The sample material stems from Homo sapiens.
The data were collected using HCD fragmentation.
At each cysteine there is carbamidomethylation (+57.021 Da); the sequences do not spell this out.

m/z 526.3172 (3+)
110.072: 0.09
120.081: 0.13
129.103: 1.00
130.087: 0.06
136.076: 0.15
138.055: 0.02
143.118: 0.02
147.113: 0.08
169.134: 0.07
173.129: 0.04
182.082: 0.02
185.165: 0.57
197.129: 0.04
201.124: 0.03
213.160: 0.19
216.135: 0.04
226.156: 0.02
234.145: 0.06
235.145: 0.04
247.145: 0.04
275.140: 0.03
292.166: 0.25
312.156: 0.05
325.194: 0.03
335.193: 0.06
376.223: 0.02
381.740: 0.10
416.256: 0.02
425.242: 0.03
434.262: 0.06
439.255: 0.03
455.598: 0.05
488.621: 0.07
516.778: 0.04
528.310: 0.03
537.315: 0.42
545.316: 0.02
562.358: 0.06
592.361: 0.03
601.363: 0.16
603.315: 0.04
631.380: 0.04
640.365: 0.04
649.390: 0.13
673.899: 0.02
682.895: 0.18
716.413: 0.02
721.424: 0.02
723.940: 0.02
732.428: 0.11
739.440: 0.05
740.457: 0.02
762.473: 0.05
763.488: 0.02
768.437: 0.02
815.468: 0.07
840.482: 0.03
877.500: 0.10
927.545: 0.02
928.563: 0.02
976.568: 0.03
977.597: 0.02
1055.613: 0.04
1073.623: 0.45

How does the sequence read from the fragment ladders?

The precursor m/z of 526.3172 at charge 3+ translates to a neutral mass of 1575.930 Da.

y ladder as read from the C-terminus, with water plus a proton (19.018) as the base:
y1 147.113: +128.095 = K
y2 234.145: +87.032 = S
y3 335.193: +101.048 = T
y4 434.262: +99.069 = V
y5 562.358: +128.096 = K
y6 649.390: +87.032 = S
y7 762.473: +113.083 = L/I
y8 877.500: +115.027 = D
y9 976.568: +99.068 = V
y10 1073.623: +97.055 = P
Whole peptide (MH+) minus the last y ion: 503.31 = a gap, left open

In the b series, reading runs from the N-terminus and begins at a proton (1.007):
b2 213.160: +212.153 = a gap, perhaps L/I + V
b3 376.223: +163.063 = Y
b(n) 815.468: +439.245 = a gap, left open

b 376.223 plus y 1073.623 differs from the neutral mass plus two protons by 128.10 = K

From these steps alone: [212.153]YKPVDLSKVTSK. I and L are not distinguished.

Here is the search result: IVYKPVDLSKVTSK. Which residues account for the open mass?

212.153 = IV (calculated 212.152)
Calculated mass 1575.924 Da; observed 1575.930 Da.

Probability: 99%
Marked peaks: y1-H2O at 129.103, a2 at 185.165, y10 at 1073.623, y10++ at 537.315, internal YK at 292.166, b2 at 213.160, y12++ at 682.895, imm(Y) at 136.076, y6 at 649.390, y13++ at 732.428, y8 at 877.500, y7++ at 381.740, y1 at 147.113, y13+++ at 488.621, internal PV-CO at 169.134, b7 at 815.468, y4 at 434.262, y3 at 335.193, y2 at 234.145, y5 at 562.358, y1-NH3 at 130.087, y7 at 762.473, y12+++ at 455.598, internal PVD at 312.156, internal PVDLSK at 640.365, internal PV at 197.129, y2-H2O at 216.135, internal LS-CO at 173.129, y10-H2O at 1055.613, y6-H2O at 631.380, y10-H2O++ at 528.310, y9 at 976.568, internal LS at 201.124, y11-H2O++ at 592.361, y8++ at 439.255, y6++ at 325.194, internal PVDL at 425.242, b3 at 376.223, internal KP at 226.156